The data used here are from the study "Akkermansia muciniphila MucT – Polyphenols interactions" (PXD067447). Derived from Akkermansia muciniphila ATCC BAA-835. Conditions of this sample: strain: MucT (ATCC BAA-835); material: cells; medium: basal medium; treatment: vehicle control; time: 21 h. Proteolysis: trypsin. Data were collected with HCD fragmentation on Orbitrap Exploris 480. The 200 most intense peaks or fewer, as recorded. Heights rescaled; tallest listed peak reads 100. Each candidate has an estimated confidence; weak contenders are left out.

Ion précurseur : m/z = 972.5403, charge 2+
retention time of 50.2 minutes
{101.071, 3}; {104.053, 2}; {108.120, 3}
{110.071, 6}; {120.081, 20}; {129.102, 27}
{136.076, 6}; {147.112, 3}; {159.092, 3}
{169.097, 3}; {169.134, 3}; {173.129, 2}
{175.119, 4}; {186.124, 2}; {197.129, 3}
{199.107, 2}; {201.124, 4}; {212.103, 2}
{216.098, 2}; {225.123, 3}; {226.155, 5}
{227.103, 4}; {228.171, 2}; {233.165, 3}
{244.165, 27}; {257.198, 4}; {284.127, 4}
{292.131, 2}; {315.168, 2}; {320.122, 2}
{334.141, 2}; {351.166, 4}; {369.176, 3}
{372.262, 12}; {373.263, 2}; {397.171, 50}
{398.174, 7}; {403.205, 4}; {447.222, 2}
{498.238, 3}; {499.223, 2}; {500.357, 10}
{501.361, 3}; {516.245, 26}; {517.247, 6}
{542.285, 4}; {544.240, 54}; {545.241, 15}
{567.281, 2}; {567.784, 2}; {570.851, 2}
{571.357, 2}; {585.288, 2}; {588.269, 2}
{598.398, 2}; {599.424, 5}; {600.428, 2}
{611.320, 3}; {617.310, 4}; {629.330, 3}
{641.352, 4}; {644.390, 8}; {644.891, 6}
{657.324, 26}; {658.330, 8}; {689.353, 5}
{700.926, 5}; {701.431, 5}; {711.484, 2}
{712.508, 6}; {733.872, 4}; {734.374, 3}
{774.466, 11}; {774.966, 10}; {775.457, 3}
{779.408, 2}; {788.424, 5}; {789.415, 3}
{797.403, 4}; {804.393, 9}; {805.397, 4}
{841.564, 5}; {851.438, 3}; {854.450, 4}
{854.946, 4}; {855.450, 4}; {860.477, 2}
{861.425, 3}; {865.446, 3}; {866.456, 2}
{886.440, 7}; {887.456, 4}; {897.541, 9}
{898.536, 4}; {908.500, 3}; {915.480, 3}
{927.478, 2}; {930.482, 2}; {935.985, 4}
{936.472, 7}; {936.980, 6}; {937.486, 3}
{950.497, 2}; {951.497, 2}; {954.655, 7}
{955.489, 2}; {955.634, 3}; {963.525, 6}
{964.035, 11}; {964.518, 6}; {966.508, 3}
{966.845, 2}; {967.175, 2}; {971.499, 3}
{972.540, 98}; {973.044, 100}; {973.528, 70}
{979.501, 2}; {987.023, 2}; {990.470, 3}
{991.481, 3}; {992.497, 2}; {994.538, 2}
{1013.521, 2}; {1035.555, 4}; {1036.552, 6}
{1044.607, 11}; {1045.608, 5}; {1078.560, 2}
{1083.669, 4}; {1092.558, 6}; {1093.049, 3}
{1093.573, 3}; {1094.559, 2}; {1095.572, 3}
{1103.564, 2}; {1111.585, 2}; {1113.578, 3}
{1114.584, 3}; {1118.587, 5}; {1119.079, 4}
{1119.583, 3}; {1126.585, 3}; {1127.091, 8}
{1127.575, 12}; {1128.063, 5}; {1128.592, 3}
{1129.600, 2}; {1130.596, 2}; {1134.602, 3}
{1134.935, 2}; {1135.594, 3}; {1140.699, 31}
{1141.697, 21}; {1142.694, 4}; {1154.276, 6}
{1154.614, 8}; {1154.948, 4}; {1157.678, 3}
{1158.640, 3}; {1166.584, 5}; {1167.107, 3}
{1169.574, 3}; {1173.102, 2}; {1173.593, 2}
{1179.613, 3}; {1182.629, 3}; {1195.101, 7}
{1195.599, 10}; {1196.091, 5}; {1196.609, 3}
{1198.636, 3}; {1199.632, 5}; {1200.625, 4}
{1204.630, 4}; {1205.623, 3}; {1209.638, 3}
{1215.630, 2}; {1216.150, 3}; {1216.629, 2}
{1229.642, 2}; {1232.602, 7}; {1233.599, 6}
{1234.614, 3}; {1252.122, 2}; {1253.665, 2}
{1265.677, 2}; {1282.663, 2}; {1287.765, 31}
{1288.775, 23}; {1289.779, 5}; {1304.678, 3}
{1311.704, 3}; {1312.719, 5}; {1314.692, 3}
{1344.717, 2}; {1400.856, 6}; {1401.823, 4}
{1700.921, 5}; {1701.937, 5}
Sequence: [Gln->pyro-Glu]-QLGDFLFGELELVKKPK - 90%
Formula: C93H146N20O25; Monoisotopic mass: 1943.0768 Da; Precursor mass error: -5.5 ppm; Matched intensity: 58%; Backbone bonds with an ion: 14 of 16; Protein match: DNA polymerase I (polA, B2UNN5); Observed mass: 1943.066 Da; Residues whose order the peaks leave open: Q1-L2, G3-D4
Peak assignments:
101.07,imm(Q)
120.08,imm(F)
129.10,y1-H2O
147.11,y1
197.13,a2
225.12,b2
226.16,y2-H2O
228.17,internal-VK
244.17,y2
257.20,internal-KK
320.12,internal-GDF
334.14,internal-FGE
369.18,a4
372.26,y3
373.26,y3 13C
397.17,b4
398.17,b4 13C
447.22,internal-LFGE
500.36,y4
501.36,y4 13C
516.25,a5
517.25,a5 13C
544.24,b5
545.24,b5 13C
570.85,y10 2+
571.36,y10 2+ 13C
599.42,y5
600.43,y5 13C
629.33,a6
644.39,y11 2+
644.89,y11 2+ 13C
657.32,b6
658.33,b6 13C
700.93,y12 2+
701.43,y12 2+ 13C
712.51,y6
774.47,y13 2+
774.97,y13 2+ 13C
804.39,b7
805.40,b7 13C
841.56,y7
860.48,y15 2+
861.43,b8
964.04,parent-NH3 2+
972.54,parent 2+
973.04,parent 2+ 13C
990.47,b9
991.48,b9 13C
1083.67,y9
1140.70,y10
1141.70,y10 13C
1142.69,y10 13C2
1232.60,b11
1233.60,b11 13C
1287.77,y11
1288.78,y11 13C
1289.78,y11 13C2
1400.86,y12
1700.92,b15
1701.94,b15 13C